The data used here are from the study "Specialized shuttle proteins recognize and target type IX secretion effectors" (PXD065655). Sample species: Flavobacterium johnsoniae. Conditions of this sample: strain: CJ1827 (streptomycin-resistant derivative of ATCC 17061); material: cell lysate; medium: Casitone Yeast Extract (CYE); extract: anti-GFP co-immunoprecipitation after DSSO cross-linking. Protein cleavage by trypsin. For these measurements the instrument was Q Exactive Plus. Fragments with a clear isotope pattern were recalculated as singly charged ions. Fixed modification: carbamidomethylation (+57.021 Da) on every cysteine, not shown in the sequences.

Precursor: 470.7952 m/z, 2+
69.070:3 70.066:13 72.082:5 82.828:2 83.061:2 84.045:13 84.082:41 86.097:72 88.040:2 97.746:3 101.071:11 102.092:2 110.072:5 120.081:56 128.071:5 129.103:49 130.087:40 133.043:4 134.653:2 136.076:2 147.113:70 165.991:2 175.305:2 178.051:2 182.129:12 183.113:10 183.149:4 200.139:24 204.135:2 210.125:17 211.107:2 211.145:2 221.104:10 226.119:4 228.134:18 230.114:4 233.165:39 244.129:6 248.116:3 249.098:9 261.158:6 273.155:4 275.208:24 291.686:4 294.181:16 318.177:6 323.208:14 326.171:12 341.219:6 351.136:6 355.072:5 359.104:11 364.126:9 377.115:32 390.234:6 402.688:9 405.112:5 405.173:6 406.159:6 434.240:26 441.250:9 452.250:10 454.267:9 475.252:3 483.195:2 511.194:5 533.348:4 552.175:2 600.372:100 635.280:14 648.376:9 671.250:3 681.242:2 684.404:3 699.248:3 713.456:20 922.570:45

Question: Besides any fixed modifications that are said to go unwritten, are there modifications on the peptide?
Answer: No, there is none to report.

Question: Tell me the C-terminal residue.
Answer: That is lysine (K).

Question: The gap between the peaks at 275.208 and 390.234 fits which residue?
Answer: A difference of 115.026 is observed; it matches aspartate (D), residue mass 115.027.

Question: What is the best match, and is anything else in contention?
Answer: {"QVIPIDKK": "98%"}

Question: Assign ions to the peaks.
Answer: 147.113 (y1), 275.208 (y2), 390.234 (y3), 600.372 (y5), 713.456 (y6), 228.134 (b2), 341.219 (b3), 129.103 (y1-H2O), 130.087 (y1-NH3), 291.686 (y5-H2O²⁺), 210.125 (b2-H2O), 211.107 (b2-NH3), 323.208 (b3-H2O), 533.348 (b5-H2O), 648.376 (b6-H2O), 101.071 (a1), 200.139 (a2), 183.149 (int(IP-CO)), 211.145 (int(IP)), 244.129 (int(DK)), 326.171 (int(PID)), 454.267 (int(PIDK)), 70.066 (Imm-P), 72.082 (Imm-V), 84.045 (Imm-Q-NH3), 84.082 (Imm-K-NH3), 86.097 (Imm-L/I), 88.040 (Imm-D)

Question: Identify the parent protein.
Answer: Thioredoxin (BKM63_07180, A0A1J7CAB9), residues 49 to 56 (not unique: other genes encoding it, 1).

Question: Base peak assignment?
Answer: You are looking at y5 at m/z 600.372, which corresponds to the last 5 residues (PIDKK), charge 1+.

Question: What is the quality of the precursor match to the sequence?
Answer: The calculated m/z comes out at 470.7949, for an error of +0.6 ppm.

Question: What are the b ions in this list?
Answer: b2 and b3.